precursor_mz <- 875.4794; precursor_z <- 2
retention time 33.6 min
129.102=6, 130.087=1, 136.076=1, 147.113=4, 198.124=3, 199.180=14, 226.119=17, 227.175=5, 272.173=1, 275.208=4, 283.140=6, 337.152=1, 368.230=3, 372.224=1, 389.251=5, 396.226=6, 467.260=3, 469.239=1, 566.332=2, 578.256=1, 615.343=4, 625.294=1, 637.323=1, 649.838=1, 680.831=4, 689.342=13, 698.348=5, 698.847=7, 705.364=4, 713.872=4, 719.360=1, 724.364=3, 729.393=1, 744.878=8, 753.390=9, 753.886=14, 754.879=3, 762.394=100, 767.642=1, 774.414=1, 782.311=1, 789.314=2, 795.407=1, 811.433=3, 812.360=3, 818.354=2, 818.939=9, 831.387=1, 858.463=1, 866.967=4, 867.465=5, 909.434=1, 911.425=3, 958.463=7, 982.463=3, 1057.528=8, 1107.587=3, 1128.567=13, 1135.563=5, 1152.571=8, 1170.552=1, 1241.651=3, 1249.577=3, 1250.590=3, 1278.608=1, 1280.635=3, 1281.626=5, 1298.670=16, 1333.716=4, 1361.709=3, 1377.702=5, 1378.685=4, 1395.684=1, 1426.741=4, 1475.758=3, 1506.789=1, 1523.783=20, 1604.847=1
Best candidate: LLPQGLAVYASPENKK plus a sodium ion in place of a proton (+21.982 Da), site not determined
Probability: 90%
Protein's organism: Homo sapiens
Fragment ions: y14^2+ = 762.394, y14 = 1523.783, internal PQ = 226.119, y12 = 1298.670, a2 = 199.180, y14-NH3^2+ = 753.886, y10 = 1128.567, y15^2+ = 818.939, y14-H2O^2+ = 753.390, y9 = 1057.528, y8 = 958.463, internal PQG = 283.140, internal LPQG = 396.226, y1-H2O = 129.102, p-NH3^2+ iso1 = 867.465, y3 = 389.251, b2 = 227.175, y13-NH3^2+ = 705.364, a13 = 1333.716, y13 = 1426.741, y1 = 147.113, y13^2+ = 713.872, y2 = 275.208, p-NH3^2+ = 866.967, internal PQGLA = 467.260, y6 = 724.364, y11 = 1241.651, internal PQ-CO = 198.124, b14 = 1475.758, b13 = 1361.709, internal PQGLAV = 566.332, y3-NH3 = 372.224, y1-NH3 = 130.087, y5 = 637.323, y7 = 795.407, y12^2+ = 649.838, imm. Y = 136.076

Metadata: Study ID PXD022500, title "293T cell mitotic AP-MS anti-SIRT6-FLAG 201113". The sample was sourced from Homo sapiens. Conditions of this sample: strain: HEK293T; material: cells; treatment: paclitaxel (mitotic arrest); time: mitosis; medium: DMEM with 10% fetal bovine serum; extract: anti-FLAG immunoprecipitation, in-gel digest. Proteins were subjected to digestion with trypsin. Setup: Q Exactive HF, HCD.